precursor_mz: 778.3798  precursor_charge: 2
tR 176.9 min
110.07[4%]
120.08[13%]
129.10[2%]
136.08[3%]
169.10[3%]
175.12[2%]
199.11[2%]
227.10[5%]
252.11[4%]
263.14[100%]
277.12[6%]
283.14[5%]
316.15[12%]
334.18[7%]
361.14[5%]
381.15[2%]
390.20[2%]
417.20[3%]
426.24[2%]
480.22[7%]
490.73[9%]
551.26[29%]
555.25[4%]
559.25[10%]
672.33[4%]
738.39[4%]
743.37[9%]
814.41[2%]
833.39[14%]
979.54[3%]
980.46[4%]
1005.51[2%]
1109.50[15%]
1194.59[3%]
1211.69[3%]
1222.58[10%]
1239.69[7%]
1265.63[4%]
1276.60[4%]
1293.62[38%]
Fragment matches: y2+ +PF 263.14; y3+ +A 334.18; y9+ 1005.51; b2+ +HN 252.11; b3+ +E 381.15; b4+ +V 480.22; b5+ +A 551.26; b8+ +PGQ 833.39; b8++ 417.20; b9+ +F 980.46; b9++ 490.73; b10+ +E 1109.50; b10++ 555.25; b11+ +I 1222.58; b12+ +A 1293.62; b12-NH3+ 1276.60; a11+ 1194.59; a12+ 1265.63; int. AP 169.10; int. FE 277.12; int. PGQ 283.14; int. FEI 390.20; int. PGQFE 559.25; int. PGQFEI 672.33; imm(H) 110.07; imm(F) 120.08
Suggested sequence: HNEVAPGQFEIAPF
Match confidence: 99%
Modifications: none
Formula: C72H102N18O21
Theoretical neutral mass: 1554.7467 Da
Precursor mass error: -1.1 ppm
Explained intensity: 83%
Backbone bonds with an ion: 9 of 13
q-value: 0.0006
Termini: one end was not made by the enzyme
Residues the ladder does not order: H1-N2, P6-Q8, P13-F14

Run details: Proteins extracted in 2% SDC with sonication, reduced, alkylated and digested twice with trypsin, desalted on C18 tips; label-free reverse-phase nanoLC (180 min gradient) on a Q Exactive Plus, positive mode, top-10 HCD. The protease here was trypsin. Ions fragmented via HCD.